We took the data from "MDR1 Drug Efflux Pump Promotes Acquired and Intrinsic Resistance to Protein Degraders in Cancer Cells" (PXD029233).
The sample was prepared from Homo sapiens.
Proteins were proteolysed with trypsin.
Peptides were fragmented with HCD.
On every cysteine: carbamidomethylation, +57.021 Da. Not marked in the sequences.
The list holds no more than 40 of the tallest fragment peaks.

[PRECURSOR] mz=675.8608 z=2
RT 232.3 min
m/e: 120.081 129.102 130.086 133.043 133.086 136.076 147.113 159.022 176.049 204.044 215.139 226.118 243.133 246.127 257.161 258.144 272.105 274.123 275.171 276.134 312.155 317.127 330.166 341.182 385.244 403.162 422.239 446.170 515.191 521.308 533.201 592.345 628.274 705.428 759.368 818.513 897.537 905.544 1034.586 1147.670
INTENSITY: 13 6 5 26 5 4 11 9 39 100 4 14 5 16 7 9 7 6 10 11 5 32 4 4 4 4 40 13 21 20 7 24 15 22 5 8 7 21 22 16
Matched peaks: b1 204.04, y3 422.24, a1 176.05, b2 317.13, immonium C(cam) 133.04, y5 592.35, y9 1034.59, y6 705.43, y8 905.54, b4-H2O 515.19, y4 521.31, y10 1147.67, b5-H2O 628.27, b3 446.17, immonium F 120.08, internal FQ 276.13, y1 147.11, y2 275.17, y2-NH3 258.14, y7 818.51, b4 533.20, y2-H2O 257.16, y1-H2O 129.10, internal IE 243.13, y1-NH3 130.09, b6 759.37, internal IES-H2O 312.16, internal IES 330.17, internal IE-CO 215.14, internal SLIA 385.24
Best hit: [+43.0058]-CIESLIAVFQK
Estimated confidence: 90%
Also possible: none
PTMs: carbamylation on the N-terminus
Calculated mass: 1349.7013 Da
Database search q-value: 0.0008
Order not shown by the fragments: none